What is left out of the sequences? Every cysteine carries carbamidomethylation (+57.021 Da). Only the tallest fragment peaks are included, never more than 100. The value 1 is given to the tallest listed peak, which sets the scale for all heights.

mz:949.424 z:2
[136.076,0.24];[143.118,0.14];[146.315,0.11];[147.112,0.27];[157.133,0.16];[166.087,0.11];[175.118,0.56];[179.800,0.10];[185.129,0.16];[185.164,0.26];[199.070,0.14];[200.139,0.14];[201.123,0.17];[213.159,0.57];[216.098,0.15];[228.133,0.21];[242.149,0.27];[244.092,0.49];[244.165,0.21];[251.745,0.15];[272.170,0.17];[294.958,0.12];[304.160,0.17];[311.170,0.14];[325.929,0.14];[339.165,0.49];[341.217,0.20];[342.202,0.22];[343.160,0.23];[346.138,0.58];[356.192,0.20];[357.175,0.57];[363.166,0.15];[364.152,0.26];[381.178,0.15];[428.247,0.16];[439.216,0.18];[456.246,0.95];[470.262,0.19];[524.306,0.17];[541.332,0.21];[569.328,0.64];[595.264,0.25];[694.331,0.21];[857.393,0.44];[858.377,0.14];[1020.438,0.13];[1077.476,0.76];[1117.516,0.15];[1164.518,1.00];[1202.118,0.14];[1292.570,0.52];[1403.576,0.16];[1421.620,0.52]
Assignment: FSELEQSGYYVCYPR (very strong)
Modified residues: only the fixed ones; Chemical formula: C86H120N20O27S; Share of listed intensity explained: 36%; Backbone bonds with an ion: 10 of 14; Organism: Homo sapiens; Order taken from the database: F1-E3, G8-Y9, C12-Y13
Fragment annotation: 136.076 immonium Y; 175.118 y1; 272.170 y2; 346.138 b3-18; 364.152 b3; 595.264 y4; 694.331 y5; 857.393 y6; 1077.476 y8; 1164.518 y9; 1292.570 y10; 1421.620 y11

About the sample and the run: The biological source of the sample is Homo sapiens. Recorded for this sample: clinical group: rheumatoid arthritis; material: CD19+ B cells; treatment: tocilizumab; time: 4 months; method: LC-MS/MS Q Exactive. Peptides were fragmented with HCD.